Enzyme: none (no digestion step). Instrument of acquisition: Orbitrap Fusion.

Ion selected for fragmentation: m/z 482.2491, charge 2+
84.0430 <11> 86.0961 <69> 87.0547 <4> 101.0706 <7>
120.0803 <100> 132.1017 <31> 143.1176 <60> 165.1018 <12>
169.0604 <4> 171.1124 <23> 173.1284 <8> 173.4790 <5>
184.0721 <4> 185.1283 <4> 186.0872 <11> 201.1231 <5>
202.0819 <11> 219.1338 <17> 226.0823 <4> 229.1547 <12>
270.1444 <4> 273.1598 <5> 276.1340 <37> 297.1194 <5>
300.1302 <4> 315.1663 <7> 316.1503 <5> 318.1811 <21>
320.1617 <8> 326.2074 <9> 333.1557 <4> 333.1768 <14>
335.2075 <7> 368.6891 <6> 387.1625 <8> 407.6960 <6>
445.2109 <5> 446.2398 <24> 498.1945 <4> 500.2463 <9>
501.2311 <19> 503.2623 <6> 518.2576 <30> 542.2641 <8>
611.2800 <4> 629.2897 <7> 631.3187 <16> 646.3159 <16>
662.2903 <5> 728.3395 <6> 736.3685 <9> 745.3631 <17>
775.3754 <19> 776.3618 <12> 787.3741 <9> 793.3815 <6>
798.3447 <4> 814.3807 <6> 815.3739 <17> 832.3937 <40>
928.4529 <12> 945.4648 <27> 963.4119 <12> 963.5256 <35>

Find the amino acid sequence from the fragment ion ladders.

The neutral mass is 962.484 Da for the 2+ precursor at m/z 482.2491.

y-ion series, C-terminus onward, starting at 19.018 (water plus a proton):
y1 132.1017: +113.0839 = L/I
y2 219.1338: +87.0321 = S
y3 333.1768: +114.0430 = N
y5 518.2576: +185.0808 = a gap that may be A + N, or G + Q (this step gives no order)
y6 646.3159: +128.0583 = Q
y7 793.3815: +147.0656 = F
The gap from the last y ion to the whole peptide (MH+) is 170.11, which corresponds to a gap that may be A + V, or G + L/I (this step gives no order)

b series read N-terminus first; origin at a proton (1.007):
b2 171.1124: +170.1051 = a gap that may be A + V, or G + L/I (this step gives no order)
b3 318.1811: +147.0687 = F
b4 446.2398: +128.0587 = Q
b5 503.2623: +57.0225 = G
b6 631.3187: +128.0564 = Q
b7 745.3631: +114.0444 = N
b8 832.3937: +87.0306 = S
Subtract the last b ion from the whole peptide (MH+, less water): 113.09 = L/I

Together the steps give [gap 170.1051]FQGQNSL, with each open stretch written as its mass. Any L could be I.

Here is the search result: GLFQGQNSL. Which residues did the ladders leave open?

170.1051 = GL (calculated 170.106)
Its calculated mass is 962.482 Da, and the precursor gives 962.484.

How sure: very strong
Peaks accounted for: immonium Q-NH3 = 84.04, immonium L/I = 86.10, immonium N = 87.05, immonium Q = 101.07, immonium F = 120.08, y1+ = 132.10, a2+ = 143.12, b2+ = 171.11, internal NS-H2O = 184.07, internal QG = 186.09, y2-H2O+ = 201.12, internal NS = 202.08, y2+ = 219.13, internal FQ = 276.13, internal GQN = 300.13, y3-H2O+ = 315.17, y3-NH3+ = 316.15, b3+ = 318.18, internal FQG = 333.16, y3+ = 333.18, internal GQNS = 387.16, b4+ = 446.24, y5-H2O+ = 500.25, y5-NH3+ = 501.23, b5+ = 503.26, y5+ = 518.26, y6-NH3+ = 629.29, b6+ = 631.32, y6+ = 646.32, b7-NH3+ = 728.34, b7+ = 745.36, y7-H2O+ = 775.38, y7-NH3+ = 776.36, y7+ = 793.38, b8-H2O+ = 814.38, b8-NH3+ = 815.37, b8+ = 832.39